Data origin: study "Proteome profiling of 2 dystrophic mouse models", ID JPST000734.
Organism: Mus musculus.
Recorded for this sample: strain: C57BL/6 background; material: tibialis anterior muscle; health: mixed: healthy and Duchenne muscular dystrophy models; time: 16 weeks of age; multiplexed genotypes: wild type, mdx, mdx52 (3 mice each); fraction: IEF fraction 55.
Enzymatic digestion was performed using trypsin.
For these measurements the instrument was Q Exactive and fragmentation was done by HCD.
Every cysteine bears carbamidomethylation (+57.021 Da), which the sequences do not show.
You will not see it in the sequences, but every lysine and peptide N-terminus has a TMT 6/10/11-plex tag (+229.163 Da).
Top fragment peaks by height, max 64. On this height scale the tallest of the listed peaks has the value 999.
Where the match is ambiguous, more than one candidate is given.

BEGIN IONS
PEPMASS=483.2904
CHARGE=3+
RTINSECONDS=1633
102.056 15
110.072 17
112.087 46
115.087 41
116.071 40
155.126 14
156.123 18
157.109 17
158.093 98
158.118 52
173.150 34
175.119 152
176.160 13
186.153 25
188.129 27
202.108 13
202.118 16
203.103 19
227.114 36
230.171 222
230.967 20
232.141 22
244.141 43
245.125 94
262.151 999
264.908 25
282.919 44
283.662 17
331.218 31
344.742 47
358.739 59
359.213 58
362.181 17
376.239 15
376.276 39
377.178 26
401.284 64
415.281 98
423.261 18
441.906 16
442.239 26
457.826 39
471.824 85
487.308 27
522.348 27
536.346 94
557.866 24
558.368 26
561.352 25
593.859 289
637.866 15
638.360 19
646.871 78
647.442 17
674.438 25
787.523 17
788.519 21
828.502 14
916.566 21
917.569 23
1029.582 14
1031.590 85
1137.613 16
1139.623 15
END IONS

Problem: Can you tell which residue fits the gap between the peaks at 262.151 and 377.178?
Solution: Delta = 115.027; match: aspartate (D) (residue mass 115.027).

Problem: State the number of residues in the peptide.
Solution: Residue count: 8.

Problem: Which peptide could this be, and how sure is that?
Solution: EKLLEDSR
P(correct): 99%

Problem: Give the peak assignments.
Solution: 102.056 = imm. E, 112.087 = imm. R-NH3, 157.109 = y1-H2O, 158.093 = y1-NH3, 175.119 = y1, 230.171 = cleaved tag, 244.141 = y2-H2O, 245.125 = y2-NH3, 262.151 = y2, 331.218 = a1, 358.739 = b2^2, 359.213 = b1, 377.178 = y3, 415.281 = b3^2, 471.824 = b4^2, 536.346 = b5^2, 593.859 = b6^2

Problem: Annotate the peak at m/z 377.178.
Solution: What appears at m/z 377.178 is y3, namely the last 3 residues (DSR), charge 1+.

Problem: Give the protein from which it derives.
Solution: Dystrophin (Dmd, P11531), residues 2715 to 2722.